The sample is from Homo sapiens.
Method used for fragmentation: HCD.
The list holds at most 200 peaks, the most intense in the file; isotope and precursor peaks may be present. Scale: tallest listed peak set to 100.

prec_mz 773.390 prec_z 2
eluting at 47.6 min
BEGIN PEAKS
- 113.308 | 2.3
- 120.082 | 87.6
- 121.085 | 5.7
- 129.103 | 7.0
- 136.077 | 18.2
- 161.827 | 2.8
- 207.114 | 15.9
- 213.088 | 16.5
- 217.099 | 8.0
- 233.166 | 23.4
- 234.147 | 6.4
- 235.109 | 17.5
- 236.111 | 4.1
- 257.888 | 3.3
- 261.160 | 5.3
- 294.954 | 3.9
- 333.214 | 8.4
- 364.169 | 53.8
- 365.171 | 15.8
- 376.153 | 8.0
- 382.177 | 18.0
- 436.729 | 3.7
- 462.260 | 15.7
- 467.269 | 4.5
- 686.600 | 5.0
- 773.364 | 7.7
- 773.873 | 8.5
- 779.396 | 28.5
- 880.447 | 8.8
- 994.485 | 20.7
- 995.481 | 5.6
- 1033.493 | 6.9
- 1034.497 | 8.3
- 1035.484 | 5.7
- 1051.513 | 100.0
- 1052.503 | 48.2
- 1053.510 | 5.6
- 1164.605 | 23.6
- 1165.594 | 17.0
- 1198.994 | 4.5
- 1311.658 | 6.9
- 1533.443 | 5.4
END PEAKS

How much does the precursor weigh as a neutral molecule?
1544.765 Da, i.e. (m/z − 1.00728) × 2.

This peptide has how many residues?
Peptide length = 14 residues.

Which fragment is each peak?
234.15 is y2, 333.21 is y3, 462.26 is y4, 779.40 is y7, 880.45 is y8, 994.49 is y9, 1051.51 is y10, 1164.61 is y11, 1311.66 is y12, 235.11 is b2, 382.18 is b3, 129.10 is y1-H2O, 1033.49 is y10-H2O, 1034.50 is y10-NH3, 217.10 is b2-H2O, 364.17 is b3-H2O, 207.11 is a2, 233.17 is internal-FI-CO, 261.16 is internal-FI, 120.08 is immonium F, 136.08 is immonium Y, 121.09 is immonium F+i, 236.11 is b2+i, 365.17 is b3-H2O+i, 995.48 is y9+i

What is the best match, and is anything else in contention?
1. FSFIGNTGPYEVSK, secure

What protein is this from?
Translin-associated protein X (TSNAX, Q99598), residues 228 to 241.

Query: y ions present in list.
y2, y3, y4, y7, y8, y9, y10, y11 and y12.

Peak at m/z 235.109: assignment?
The peak at m/z 235.109 is b2: the first 2 residues (FS), charge 1+.